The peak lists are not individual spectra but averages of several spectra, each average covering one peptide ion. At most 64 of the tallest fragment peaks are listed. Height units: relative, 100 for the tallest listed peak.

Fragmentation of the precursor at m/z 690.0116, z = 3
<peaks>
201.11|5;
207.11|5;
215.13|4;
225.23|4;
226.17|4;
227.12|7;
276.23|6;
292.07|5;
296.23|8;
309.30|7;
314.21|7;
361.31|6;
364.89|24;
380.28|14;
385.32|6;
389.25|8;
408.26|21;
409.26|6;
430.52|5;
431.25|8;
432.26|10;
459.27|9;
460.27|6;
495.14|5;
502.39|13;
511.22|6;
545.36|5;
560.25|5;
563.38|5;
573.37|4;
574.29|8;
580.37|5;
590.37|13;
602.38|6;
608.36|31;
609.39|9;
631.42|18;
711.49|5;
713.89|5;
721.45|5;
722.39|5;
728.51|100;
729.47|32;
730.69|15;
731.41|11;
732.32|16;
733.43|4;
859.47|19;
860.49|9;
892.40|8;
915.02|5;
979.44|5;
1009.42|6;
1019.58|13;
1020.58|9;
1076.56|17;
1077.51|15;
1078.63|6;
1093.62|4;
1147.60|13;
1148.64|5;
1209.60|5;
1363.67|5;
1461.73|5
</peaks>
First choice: LSPGPGVPSEAGC[+57.0215]MPELLTR
Certainty: confident, 99%
Modifications: carbamidomethylation on C13 | Elemental formula: C88H146N24O29S2 | Share of listed intensity explained: 58% | Bonds covered: 12 of 19 | Protein match: Bifunctional protein TrpGD (trpGD, P00904)
Annotation: 201.11 b2, 276.23 y2, 364.89 y6 2+, 389.25 y3, 502.39 y4, 574.29 y10 2+, 580.37 a7, 590.37 b7-H2O, 608.36 b7, 609.39 b7 13C, 631.42 y5, 711.49 y6-NH3, 728.51 y6, 729.47 y6 13C, 859.47 y7, 860.49 y7 13C, 1019.58 y8, 1020.58 y8 13C, 1076.56 y9, 1077.51 y9 13C, 1147.60 y10, 1148.64 y10 13C, 1209.60 b13, 1363.67 y12

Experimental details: The specimen is from Escherichia coli. These are HCD spectra. Fragments were measured at unit resolution, so match them within 0.5 m/z.